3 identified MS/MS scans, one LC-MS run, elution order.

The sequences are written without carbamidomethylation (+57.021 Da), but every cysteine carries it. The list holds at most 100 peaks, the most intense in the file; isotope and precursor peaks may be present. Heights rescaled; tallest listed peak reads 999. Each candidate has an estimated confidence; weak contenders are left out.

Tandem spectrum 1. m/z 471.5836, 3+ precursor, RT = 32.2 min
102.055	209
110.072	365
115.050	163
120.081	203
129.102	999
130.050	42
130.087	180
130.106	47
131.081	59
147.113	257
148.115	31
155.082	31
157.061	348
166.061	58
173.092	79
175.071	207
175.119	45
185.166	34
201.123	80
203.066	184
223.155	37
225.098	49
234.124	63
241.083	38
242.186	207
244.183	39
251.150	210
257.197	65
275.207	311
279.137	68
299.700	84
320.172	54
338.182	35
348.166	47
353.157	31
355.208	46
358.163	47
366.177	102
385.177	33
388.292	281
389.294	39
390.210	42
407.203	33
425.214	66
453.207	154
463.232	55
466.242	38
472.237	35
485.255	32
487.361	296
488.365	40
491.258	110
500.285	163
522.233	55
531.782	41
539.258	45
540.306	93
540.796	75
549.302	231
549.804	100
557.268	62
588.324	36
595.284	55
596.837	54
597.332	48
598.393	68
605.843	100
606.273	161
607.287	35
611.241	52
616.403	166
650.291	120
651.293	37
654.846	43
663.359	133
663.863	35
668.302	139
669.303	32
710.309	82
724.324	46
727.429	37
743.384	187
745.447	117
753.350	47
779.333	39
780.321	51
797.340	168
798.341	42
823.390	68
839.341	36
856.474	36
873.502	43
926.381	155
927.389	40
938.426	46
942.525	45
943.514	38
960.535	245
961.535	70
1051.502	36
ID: SDLHSQEEVLKK - 99%
PTMs: none; Error: -1.2 ppm; Matched intensity: 70%; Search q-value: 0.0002; Species: Segatella baroniae; Residues whose order the peaks leave open: none
Assigned peaks: y1 (147.113); y2 (275.207); y3 (388.292); y4 (487.361); y4++ (244.183); y5 (616.403); y6 (745.447); y7 (873.502); y8 (960.535); y9++ (549.302); y10++ (605.843); y11++ (663.359); b2 (203.066); b4 (453.207); b6 (668.302); b7 (797.340); b8 (926.381); y1-H2O (129.102); y1-NH3 (130.087); y2-H2O (257.197); y5-H2O (598.393); y5-H2O++ (299.700); y6-H2O (727.429); y7-NH3 (856.474); y8-H2O (942.525); y8-NH3 (943.514); y9-NH3++ (540.796); y10-H2O++ (596.837); y11-NH3++ (654.846); b5-H2O (522.233); b6-H2O (650.291); b7-H2O (779.333); b7-NH3 (780.321); a2 (175.071); a4 (425.214); LH-CO internal (223.155); HS internal (225.098); LK internal (242.186); LH internal (251.150); LHS-H2O internal (320.172); LHS internal (338.182); HSQ internal (353.157); EEV internal (358.163); DLH internal (366.177); LHSQ internal (466.242); E immonium (102.055); H immonium (110.072); y1-H2O M+1 (130.106); y1 M+1 (148.115); y3 M+1 (389.294); y4 M+1 (488.365); y9++ M+1 (549.804); b6-H2O M+1 (651.293); y11++ M+1 (663.863); b6 M+1 (669.303); b7 M+1 (798.341); b8 M+1 (927.389); y8 M+1 (961.535)

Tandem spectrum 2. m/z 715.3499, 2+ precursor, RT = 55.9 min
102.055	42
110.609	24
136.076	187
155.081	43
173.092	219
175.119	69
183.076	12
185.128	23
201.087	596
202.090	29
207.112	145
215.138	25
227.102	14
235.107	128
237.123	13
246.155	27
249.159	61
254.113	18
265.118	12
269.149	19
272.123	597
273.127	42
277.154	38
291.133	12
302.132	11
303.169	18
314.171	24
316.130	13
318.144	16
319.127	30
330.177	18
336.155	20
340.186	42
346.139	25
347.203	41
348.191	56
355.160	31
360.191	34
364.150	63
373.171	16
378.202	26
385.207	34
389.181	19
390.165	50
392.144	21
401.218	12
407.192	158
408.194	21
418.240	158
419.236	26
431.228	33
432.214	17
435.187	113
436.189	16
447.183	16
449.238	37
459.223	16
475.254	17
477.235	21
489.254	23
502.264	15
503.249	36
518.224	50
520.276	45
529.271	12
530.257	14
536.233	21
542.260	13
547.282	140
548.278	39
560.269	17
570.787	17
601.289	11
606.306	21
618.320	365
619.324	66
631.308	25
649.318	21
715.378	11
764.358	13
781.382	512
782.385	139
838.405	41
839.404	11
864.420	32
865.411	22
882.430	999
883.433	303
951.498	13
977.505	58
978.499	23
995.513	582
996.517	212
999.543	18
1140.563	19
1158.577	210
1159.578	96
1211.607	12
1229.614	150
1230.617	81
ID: AEAYLTYAEATAR - 99%
PTMs: none; Error: -2.3 ppm; Matched intensity: 89%; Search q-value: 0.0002; Species: Segatella baroniae; Residues whose order the peaks leave open: A1-E2
Assigned peaks: y1 (175.119); y2 (246.155); y3 (347.203); y4 (418.240); y5 (547.282); y6 (618.320); y7 (781.382); y8 (882.430); y9 (995.513); y10 (1158.577); y11 (1229.614); b2 (201.087); b3 (272.123); b4 (435.187); b6 (649.318); y3-NH3 (330.177); y4-NH3 (401.218); y5-H2O (529.271); y6-NH3 (601.289); y7-NH3 (764.358); y8-H2O (864.420); y9-H2O (977.505); y9-H2O++ (489.254); y10-H2O (1140.563); y10-H2O++ (570.787); y11-H2O (1211.607); y11-H2O++ (606.306); b2-H2O (183.076); b3-H2O (254.113); b5-H2O (530.257); b6-H2O (631.308); b8-H2O (865.411); a2 (173.092); a4 (407.192); AY-CO internal (207.112); LT internal (215.138); AY internal (235.107); TY-CO internal (237.123); YL-CO internal (249.159); TY internal (265.118); YL internal (277.154); EAT internal (302.132); TYA-H2O internal (318.144); TYA internal (336.155); EAY-H2O internal (346.139); AYL internal (348.191); YLT-H2O internal (360.191); EAY internal (364.150); AEAT internal (373.171); YLT internal (378.202); AYLT internal (449.238); EAYL internal (477.235); E immonium (102.055); Y immonium (136.076); b2 M+1 (202.090); b3 M+1 (273.127); a4 M+1 (408.194); b4 M+1 (436.189); y6 M+1 (619.324); y7 M+1 (782.385); y8 M+1 (883.433); y9-H2O M+1 (978.499); y9 M+1 (996.517); y10 M+1 (1159.578); y11 M+1 (1230.617)

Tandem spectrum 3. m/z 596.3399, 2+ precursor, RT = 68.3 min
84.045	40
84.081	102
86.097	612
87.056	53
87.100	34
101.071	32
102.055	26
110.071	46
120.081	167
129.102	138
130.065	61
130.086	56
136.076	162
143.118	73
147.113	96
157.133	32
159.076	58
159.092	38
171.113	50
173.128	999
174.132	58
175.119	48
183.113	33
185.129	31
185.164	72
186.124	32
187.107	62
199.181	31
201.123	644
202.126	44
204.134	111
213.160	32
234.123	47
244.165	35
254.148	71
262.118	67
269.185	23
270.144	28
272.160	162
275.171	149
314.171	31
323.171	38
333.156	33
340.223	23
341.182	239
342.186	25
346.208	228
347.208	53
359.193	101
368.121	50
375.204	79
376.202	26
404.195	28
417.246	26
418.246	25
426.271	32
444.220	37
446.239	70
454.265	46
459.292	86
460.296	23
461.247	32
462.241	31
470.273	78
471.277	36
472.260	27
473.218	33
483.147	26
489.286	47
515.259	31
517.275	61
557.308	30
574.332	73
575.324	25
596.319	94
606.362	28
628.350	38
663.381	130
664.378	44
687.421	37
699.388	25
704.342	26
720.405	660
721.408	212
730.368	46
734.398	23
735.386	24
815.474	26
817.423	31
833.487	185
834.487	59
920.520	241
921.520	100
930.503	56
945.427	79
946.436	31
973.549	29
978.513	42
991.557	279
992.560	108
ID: SLASIGGFIAAGK - 99%
PTMs: none; Error: -0.6 ppm; Matched intensity: 75%; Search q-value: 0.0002; Species: Segatella baroniae; Residues whose order the peaks leave open: S1-L2
Assigned peaks: y1 (147.113); y2 (204.134); y3 (275.171); y4 (346.208); y5 (459.292); y6 (606.362); y7 (663.381); y8 (720.405); y9 (833.487); y9++ (417.246); y10 (920.520); y11 (991.557); b2 (201.123); b3 (272.160); b4 (359.193); y1-H2O (129.102); y1-NH3 (130.086); y2-H2O (186.124); y2-NH3 (187.107); y11-H2O (973.549); b2-H2O (183.113); b3-H2O (254.148); b4-H2O (341.182); b5-H2O (454.265); a2 (173.128); a3 (244.165); IG-CO internal (143.118); LA-CO internal (157.133); AS internal (159.076); IG internal (171.113); LA internal (185.129); GGF internal (262.118); IGGF internal (375.204); K-NH3 immonium (84.081); L/I immonium (86.097); F immonium (120.081); L/I immonium M+1 (87.100); a2 M+1 (174.132); b2 M+1 (202.126); b4-H2O M+1 (342.186); y4 M+1 (347.208); y5 M+1 (460.296); y7 M+1 (664.378); y8 M+1 (721.408); y9 M+1 (834.487); y10 M+1 (921.520); y11 M+1 (992.560)

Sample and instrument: Source organism: Segatella baroniae B14. The proteins underwent trypsin digestion. Precursors were fragmented using HCD; instrument: Q Exactive HF.